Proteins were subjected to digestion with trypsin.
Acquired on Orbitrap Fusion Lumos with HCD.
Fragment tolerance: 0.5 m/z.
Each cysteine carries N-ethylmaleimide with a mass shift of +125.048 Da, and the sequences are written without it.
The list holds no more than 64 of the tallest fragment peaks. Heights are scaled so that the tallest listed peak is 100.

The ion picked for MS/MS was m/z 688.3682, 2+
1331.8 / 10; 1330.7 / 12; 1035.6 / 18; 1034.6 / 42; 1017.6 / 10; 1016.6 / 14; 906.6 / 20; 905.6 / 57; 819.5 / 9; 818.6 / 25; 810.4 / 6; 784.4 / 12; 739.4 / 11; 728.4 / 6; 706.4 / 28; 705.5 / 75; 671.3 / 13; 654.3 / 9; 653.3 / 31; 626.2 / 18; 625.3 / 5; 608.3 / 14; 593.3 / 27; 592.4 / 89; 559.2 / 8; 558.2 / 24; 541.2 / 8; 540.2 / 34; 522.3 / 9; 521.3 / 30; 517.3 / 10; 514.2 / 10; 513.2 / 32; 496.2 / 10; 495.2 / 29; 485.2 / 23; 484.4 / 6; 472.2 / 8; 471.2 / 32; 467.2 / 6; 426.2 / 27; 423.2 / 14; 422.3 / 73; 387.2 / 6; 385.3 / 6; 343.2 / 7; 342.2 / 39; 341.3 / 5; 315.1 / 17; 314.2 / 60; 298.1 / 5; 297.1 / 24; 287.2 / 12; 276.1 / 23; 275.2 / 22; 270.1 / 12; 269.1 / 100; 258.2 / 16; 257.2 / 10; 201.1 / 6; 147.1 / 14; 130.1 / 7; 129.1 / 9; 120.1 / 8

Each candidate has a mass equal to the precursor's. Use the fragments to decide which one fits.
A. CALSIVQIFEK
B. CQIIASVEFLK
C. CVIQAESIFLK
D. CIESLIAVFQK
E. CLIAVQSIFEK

D = CIESLIAVFQK.

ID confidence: almost certain, 99%
Marked peaks:
y1	147.1
y2	275.2
y3	422.3
y4	521.3
y5	592.4
y6	705.5
y7	818.6
y8	905.6
y9	1034.6
b2	342.2
b3	471.2
b4	558.2
b5	671.3
b6	784.4
y1-H2O	129.1
y2-H2O	257.2
y2-NH3	258.2
y9-H2O	1016.6
b4-H2O	540.2
b5-H2O	653.3
a1	201.1
a2	314.2
Imm-F	120.1
y3 13C	423.2
b3 13C	472.2
y4 13C	522.3
b4-H2O 13C	541.2
b4 13C	559.2
y5 13C	593.3
b5-H2O 13C	654.3
y6 13C	706.4
y7 13C	819.5
y8 13C	906.6
y9 13C	1035.6